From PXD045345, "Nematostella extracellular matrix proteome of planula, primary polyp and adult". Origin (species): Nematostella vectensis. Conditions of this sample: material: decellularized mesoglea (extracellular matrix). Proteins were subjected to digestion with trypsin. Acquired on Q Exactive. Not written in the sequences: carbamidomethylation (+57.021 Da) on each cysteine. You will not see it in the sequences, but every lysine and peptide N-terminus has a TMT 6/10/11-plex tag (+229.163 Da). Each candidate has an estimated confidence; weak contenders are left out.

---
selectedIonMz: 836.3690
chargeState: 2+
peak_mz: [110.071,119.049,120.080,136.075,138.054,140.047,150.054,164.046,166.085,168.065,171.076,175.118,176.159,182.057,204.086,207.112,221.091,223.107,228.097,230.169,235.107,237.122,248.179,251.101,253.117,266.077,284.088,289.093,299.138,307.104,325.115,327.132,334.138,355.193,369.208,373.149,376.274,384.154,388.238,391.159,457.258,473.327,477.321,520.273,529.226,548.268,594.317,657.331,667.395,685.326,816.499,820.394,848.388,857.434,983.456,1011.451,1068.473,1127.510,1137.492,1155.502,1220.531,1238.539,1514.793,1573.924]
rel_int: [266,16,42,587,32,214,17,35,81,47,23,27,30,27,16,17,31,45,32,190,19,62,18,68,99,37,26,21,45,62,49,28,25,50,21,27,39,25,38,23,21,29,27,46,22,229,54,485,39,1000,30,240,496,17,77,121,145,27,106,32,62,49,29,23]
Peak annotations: y1 +F (166.085), y2 +S (253.117), b2 +GT (388.238), b3 +C (548.268), b4 +H (685.326), b5 +Y (848.388), b6 +Y (1011.451), b7 +G (1068.473), b8 +S (1155.502), y2-H2O (235.107), b8-H2O (1137.492), b9-H2O (1238.539), a3 (520.273), a4 (657.331), a5 (820.394), a6 (983.456), a8 (1127.510), YG internal (221.091), YS-CO internal (223.107), YS internal (251.101), YY-CO internal (299.138), YY internal (327.132), YYG internal (384.154), imm(H) (110.071), imm(F) (120.080), imm(Y) (136.075), whole tag (230.169)
Interpretation: GTCHYYGSTYSF (very high)
Modified residues: only the fixed ones | Formula: C73[13C]4H103N16[15N]O23S | Matched intensity: 77% | Cleavages seen: 9 of 11 | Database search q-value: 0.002 | Measured neutral mass: 1670.723 Da | Termini: one end was not made by the enzyme